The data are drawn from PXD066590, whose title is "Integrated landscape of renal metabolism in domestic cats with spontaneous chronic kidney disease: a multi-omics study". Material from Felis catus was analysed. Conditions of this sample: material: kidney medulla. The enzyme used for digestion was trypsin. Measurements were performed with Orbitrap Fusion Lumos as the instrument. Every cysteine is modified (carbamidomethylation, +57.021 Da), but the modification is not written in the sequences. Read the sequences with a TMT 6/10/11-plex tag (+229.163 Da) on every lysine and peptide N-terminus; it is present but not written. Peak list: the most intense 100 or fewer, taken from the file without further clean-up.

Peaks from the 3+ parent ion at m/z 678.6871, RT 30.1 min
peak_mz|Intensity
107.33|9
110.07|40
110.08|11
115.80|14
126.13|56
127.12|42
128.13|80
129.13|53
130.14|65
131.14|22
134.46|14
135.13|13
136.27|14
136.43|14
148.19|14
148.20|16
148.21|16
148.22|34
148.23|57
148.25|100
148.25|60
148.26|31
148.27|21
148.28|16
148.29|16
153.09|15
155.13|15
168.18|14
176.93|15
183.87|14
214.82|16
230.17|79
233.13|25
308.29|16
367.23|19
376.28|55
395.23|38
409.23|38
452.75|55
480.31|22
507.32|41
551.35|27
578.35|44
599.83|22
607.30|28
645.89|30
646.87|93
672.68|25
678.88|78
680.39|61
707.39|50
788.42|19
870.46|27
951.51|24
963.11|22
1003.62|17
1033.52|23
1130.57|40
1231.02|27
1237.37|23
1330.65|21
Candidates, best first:
* HLAEHSPYYEAMK | very strong
Monoisotopic mass: 2033.0446 Da
Share of listed intensity explained: 48%
Bond coverage: 12 of 12
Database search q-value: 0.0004
Protein: Histidine kinase/HSP90-like ATPase domain-containing protein (TRAP1, A0ABI7WSF0)
Taxon: Felis catus
Assignments: 110.07 immonium H, 126.13 reporter, 127.12 reporter, 128.13 reporter, 129.13 reporter, 130.14 reporter, 131.14 reporter, 230.17 whole tag, 367.23 b1, 376.28 y1, 409.23 b5²⁺, 452.75 b6²⁺, 480.31 b2, 507.32 y2, 551.35 b3, 578.35 y3, 672.68 precursor-H2O³⁺, 680.39 b4, 707.39 y4, 870.46 y5, 1033.52 y6, 1130.57 y7